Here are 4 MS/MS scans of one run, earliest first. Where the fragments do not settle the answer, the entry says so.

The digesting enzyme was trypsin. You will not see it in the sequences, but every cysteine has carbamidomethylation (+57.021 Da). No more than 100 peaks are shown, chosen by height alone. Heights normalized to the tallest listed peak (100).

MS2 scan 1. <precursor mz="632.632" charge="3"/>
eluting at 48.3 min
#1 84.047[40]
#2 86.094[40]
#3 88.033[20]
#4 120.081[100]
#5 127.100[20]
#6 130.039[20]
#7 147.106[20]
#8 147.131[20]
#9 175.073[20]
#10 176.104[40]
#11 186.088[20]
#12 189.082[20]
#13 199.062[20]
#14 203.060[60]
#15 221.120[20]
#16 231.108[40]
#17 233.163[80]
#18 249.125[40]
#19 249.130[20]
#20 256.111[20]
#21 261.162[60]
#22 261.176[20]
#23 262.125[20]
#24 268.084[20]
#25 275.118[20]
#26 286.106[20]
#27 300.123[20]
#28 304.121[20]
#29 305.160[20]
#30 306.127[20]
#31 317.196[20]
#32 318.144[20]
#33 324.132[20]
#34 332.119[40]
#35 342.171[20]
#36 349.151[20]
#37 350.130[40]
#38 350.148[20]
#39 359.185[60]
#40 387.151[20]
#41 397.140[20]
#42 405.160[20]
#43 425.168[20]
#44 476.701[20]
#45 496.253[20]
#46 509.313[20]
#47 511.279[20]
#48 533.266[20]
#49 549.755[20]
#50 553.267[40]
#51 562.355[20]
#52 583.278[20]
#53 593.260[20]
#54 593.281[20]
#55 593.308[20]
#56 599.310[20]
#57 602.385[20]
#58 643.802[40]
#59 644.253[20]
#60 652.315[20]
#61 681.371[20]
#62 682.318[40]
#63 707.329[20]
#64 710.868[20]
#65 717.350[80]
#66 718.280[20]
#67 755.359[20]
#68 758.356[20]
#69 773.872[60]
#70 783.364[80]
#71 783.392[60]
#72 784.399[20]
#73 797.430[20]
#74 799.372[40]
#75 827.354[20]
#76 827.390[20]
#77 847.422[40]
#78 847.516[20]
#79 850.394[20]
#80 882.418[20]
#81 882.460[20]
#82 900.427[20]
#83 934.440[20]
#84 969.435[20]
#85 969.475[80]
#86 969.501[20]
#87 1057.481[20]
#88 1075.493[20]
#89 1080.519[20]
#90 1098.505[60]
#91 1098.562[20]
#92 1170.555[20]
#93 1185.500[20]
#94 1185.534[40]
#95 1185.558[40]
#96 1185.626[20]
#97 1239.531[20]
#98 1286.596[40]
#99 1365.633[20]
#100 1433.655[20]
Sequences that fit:
  DSFLFTSESVTEGHPDK 99%
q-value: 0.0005
Protein's organism: Helicobacter pylori
Labelled peaks: y3 (359.19); y4 (496.25); y5 (553.27); y6 (682.32); y7 (783.36); y8 (882.42); y9 (969.48); y10 (1098.51); y10 2+ (549.76); y11 (1185.53); y11 2+ (593.28); y12 (1286.60); y12 2+ (643.80); y13 (1433.66); y14 2+ (773.87); y15 2+ (847.42); b3 (350.13); y3-NH3 (342.17); b3-H2O (332.12); a2 (175.07); EGH internal (324.13); HPD internal (350.15); TSES internal (405.16); imm(L/I) (86.09); imm(F) (120.08)

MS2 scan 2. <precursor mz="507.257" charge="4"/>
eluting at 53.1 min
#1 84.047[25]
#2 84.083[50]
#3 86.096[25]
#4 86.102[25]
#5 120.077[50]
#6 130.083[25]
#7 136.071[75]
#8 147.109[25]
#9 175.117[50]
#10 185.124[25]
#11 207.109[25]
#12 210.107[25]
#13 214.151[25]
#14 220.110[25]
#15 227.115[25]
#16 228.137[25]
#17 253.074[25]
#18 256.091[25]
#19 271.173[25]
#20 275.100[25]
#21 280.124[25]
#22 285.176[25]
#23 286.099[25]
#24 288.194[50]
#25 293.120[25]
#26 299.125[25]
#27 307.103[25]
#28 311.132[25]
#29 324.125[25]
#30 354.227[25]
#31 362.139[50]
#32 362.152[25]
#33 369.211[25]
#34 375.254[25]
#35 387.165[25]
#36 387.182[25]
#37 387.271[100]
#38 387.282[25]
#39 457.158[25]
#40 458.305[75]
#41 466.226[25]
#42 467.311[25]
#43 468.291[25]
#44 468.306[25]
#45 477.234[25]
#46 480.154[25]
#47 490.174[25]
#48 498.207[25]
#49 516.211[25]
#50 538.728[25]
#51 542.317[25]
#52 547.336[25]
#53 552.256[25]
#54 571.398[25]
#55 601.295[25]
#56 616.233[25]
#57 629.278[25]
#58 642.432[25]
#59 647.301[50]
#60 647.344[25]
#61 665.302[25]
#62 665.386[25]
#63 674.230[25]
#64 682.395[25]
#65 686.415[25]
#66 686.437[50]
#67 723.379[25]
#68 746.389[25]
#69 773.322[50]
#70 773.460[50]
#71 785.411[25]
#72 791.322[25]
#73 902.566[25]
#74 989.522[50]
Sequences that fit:
  EYSATLVGTDSESDLAVIR 90%
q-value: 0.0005
Labelled peaks: y1 (175.12); y3 (387.27); y4 (458.31); y5 (571.40); y6 (686.42); y7 (773.46); y9 (989.52); b6 (665.30); y2-NH3 (271.17); b2-H2O (275.10); b3-H2O (362.14); b6-H2O (647.30); SDLA internal (387.18); imm(L/I) (86.10)

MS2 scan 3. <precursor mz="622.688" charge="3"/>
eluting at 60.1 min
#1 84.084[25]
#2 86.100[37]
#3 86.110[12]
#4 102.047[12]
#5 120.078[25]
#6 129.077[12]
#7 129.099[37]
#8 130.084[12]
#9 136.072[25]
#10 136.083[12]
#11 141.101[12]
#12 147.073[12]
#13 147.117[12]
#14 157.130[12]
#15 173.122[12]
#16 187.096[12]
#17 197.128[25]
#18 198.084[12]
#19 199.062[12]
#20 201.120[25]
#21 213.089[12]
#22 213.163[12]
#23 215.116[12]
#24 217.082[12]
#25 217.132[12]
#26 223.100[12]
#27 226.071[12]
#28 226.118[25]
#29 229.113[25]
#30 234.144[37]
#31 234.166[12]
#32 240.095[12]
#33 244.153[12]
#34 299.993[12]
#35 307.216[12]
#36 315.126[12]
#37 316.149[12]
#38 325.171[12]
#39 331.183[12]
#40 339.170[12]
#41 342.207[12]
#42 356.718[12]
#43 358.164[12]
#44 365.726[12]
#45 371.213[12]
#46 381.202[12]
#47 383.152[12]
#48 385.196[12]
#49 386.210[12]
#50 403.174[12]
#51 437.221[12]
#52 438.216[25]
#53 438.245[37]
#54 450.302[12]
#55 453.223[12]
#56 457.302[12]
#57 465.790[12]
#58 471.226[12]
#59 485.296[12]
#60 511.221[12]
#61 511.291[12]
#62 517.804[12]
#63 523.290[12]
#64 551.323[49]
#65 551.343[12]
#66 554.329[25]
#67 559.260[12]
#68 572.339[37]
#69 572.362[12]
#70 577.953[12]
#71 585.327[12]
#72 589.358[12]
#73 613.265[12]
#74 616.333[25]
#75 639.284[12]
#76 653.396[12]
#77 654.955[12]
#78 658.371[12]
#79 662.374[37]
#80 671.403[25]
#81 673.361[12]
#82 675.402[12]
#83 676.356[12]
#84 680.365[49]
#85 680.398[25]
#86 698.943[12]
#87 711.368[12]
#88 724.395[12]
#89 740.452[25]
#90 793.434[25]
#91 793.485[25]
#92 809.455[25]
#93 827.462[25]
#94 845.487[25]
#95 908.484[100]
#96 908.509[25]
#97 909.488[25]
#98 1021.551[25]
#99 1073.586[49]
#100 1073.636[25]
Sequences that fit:
  KGVSLSVSSLDLEIGFSK 90%
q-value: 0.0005
Labelled peaks: y2 (234.14); y5 (551.32); y6 (680.37); y7 (793.43); y8 (908.48); y9 (1021.55); y9 2+ (511.29); b6 (572.34); b7 (671.40); b9 (845.49); b11 (1073.59); b13 2+ (658.37); y1-NH3 (130.08); b6-H2O (554.33); b7-H2O (653.40); b8-NH3 2+ (371.21); b9-H2O (827.46); b12-NH3 2+ (585.33); SLD internal (316.15); DLE internal (358.16); imm(F) (120.08); y8 13C (909.49)

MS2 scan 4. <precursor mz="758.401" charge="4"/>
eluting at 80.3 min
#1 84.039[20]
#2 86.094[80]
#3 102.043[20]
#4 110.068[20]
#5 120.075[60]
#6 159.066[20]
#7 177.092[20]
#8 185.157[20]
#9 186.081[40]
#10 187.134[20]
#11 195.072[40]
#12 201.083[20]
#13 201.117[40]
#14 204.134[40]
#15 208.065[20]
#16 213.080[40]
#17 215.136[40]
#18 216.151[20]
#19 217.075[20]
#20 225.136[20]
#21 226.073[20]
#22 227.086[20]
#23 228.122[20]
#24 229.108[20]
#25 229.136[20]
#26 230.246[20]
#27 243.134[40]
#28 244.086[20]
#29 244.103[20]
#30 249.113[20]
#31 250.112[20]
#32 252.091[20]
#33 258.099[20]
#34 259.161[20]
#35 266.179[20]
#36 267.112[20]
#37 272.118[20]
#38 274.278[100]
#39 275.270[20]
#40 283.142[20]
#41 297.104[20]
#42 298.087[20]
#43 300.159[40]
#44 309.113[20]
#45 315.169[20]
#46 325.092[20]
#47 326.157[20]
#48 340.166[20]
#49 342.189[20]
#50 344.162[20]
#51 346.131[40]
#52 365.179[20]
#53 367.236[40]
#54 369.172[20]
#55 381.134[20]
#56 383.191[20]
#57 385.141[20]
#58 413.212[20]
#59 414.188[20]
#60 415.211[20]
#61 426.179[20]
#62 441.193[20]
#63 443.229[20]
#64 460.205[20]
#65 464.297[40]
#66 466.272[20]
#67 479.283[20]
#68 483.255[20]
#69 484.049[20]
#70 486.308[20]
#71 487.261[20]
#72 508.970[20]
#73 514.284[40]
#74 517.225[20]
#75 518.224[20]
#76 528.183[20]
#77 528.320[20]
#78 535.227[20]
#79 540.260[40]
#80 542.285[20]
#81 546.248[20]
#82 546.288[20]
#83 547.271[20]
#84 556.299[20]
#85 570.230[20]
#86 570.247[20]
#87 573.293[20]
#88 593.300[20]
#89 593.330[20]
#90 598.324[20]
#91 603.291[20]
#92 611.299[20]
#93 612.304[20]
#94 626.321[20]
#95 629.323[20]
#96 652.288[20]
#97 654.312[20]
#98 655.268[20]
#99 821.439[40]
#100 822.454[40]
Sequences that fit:
  DIAVLTGGQVISEELGLSLENAEVEFLGK 60%
  something unlisted 40%
Labelled peaks: y2 (204.13); y5 (593.33); y7 (821.44); b3 (300.16); imm(L/I) (86.09)